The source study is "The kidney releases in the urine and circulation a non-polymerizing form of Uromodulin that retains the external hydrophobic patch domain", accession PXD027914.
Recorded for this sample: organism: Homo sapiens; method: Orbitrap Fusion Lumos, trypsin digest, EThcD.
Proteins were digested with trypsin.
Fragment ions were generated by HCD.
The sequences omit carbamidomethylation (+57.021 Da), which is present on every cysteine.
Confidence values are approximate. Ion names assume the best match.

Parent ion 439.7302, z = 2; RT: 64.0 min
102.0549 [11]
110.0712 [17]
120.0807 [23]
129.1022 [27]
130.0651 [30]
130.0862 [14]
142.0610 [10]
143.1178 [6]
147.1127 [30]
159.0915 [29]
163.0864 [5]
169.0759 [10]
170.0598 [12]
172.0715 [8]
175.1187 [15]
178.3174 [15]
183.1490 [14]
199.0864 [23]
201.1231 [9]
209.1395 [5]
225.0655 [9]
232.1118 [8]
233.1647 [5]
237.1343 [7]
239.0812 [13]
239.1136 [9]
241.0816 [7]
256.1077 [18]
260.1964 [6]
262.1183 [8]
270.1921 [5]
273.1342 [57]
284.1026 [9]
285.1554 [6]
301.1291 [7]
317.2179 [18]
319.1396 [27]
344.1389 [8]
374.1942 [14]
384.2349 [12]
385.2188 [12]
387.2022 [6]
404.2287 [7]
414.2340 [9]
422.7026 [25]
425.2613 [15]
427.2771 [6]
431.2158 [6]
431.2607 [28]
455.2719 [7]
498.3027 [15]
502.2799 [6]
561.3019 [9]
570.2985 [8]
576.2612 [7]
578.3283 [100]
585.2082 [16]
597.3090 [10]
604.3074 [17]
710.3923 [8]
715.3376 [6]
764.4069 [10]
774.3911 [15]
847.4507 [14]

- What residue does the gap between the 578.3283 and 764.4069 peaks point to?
  With a residue mass of 186.0793, tryptophan (W) matches the gap of 186.0786.

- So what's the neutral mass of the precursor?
  Evaluating 2 × (m/z − 1.00728) gives 877.446 Da.

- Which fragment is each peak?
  [(147.1127, "y1 +K"), (260.1964, "y2 +L"), (317.2179, "y3 +G"), (431.2607, "y4 +N"), (578.3283, "y5 +F"), (764.4069, "y6 +W"), (301.1291, "b2 +NW"), (129.1022, "y1-H2O"), (130.0862, "y1-NH3"), (414.2340, "y4-NH3"), (561.3019, "y5-NH3"), (374.1942, "y6-NH3++"), (284.1026, "b2-NH3"), (273.1342, "a2"), (431.2158, "precursor-NH3++"), (285.1554, "int. NGL"), (319.1396, "int. FNG"), (120.0807, "imm(F)"), (159.0915, "imm(W)")]

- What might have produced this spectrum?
  NWFNGLK
Probability correct: 99%

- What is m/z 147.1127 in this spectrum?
  Peak m/z 147.1127 -> y1: the last residue (K), charge 1+.